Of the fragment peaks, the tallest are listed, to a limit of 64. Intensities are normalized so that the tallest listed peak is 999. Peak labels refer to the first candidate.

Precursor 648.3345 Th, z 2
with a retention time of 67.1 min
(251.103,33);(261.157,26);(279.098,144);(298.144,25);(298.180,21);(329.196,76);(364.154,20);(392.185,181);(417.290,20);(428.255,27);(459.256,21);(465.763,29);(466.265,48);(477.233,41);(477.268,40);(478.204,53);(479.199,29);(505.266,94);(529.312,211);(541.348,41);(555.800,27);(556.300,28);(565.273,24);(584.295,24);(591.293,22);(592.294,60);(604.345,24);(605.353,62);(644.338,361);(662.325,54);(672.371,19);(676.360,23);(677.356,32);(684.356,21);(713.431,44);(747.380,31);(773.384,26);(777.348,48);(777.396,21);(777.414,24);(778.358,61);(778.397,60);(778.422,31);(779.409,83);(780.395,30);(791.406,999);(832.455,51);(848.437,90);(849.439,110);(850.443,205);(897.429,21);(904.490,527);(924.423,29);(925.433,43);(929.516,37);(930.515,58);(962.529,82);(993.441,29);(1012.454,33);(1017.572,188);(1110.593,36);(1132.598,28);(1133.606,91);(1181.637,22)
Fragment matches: 329.196 = y3; 529.312 = y5; 644.338 = y6; 791.406 = y7; 904.490 = y8; 1017.572 = y9; 1132.598 = y10; 279.098 = b2; 392.185 = b3; 505.266 = b4; 251.103 = a2; 477.233 = int(IFDT)
Peptide matches:
  YDLIFDTVGPR - good
Modifications: none
Formula: C60H90N14O18
Calculated mass: 1294.6558 Da
Mass error: -1.0 ppm
Matched intensity: 57%
Bond coverage: 7 of 10
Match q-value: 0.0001
Observed mass: 1294.654 Da
Order not shown by the fragments: T7-V8, G9-R11

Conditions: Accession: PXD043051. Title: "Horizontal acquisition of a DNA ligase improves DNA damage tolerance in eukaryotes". Source species: Adineta vaga. The sample: material: whole animal soluble protein extract. The protease used was trypsin. Acquisition instrument: timsTOF Pro.